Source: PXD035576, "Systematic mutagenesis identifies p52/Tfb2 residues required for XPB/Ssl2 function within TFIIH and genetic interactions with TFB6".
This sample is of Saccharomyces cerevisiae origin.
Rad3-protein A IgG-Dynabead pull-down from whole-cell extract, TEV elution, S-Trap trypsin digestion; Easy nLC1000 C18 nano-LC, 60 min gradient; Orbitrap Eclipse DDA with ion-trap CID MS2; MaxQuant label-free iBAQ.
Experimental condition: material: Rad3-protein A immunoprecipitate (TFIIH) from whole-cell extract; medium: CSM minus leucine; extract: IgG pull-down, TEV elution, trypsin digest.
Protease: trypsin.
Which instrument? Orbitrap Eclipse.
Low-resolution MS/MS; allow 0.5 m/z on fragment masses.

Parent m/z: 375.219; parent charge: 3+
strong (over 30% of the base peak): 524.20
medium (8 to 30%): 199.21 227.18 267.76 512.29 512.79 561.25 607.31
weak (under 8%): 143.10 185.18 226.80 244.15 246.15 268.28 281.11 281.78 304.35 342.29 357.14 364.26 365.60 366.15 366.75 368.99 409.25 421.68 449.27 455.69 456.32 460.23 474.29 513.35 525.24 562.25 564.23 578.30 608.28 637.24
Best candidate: VLHVISETPK isolated at M+1 (0.90)
Molecular formula: C51H87N13O15; Share of listed intensity explained: 19%; Bond coverage: 5 of 9; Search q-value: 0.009; Source protein: General transcription and DNA repair factor IIH helicase subunit XPD/RAD3 (RAD3, P06839); Residues: 348-357
Identified fragments: {"y2-NH3": 227.18, "y5++": 281.11, "b4": 449.27, "y8++": 455.69, "y4": 474.29, "y9++": 512.29, "y5": 561.25}